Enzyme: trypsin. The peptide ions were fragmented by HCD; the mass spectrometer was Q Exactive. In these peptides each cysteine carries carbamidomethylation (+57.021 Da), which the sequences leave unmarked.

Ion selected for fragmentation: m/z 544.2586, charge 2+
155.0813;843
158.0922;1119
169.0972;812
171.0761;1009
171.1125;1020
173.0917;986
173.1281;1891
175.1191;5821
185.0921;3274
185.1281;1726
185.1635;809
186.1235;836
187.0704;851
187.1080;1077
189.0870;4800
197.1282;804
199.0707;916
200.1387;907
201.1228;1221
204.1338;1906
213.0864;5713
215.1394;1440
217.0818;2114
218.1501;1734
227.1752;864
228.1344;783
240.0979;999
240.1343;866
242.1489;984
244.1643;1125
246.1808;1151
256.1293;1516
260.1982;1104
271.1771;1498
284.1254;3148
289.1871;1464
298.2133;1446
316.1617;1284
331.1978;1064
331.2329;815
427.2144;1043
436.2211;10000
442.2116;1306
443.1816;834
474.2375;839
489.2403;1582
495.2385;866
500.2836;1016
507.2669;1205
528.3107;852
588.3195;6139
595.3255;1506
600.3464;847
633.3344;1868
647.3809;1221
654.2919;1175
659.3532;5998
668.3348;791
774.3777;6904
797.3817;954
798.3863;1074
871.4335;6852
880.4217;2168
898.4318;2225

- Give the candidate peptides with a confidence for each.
  DTPDAPAMAAK [firm]

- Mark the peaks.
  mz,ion
218.1501,y2 +AK
289.1871,y3 +A
588.3195,y6 +PAM
659.3532,y7 +A
774.3777,y8 +D
871.4335,y9 +P
436.2211,y9++
217.0818,b2 +DT
200.1387,y2-H2O
201.1228,y2-NH3
271.1771,y3-H2O
474.2375,y5-NH3
427.2144,y9-H2O++
199.0707,b2-H2O
189.0870,a2
169.0972,int AP
185.0921,int PD-CO
187.0704,int DA
213.0864,int PD
240.1343,int APA
284.1254,int PDA
442.2116,int PAMAA

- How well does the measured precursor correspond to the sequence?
  The m/z calculates to 544.2581, so the error is +1.0 ppm.

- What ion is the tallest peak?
  At m/z 436.2211: y9++, corresponding to the last 9 residues (PDAPAMAAK), charge 2+.

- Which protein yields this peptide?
  Dicarboxylate transporter 2.1, chloroplastic-like (LOC104224956, A0A1U7W8P1, Nicotiana sylvestris), residues 357 to 367 (shared; other genes: 1).

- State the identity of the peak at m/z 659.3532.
  The peak at m/z 659.3532 comes from y7, that is, the last 7 residues (APAMAAK), charge 1+.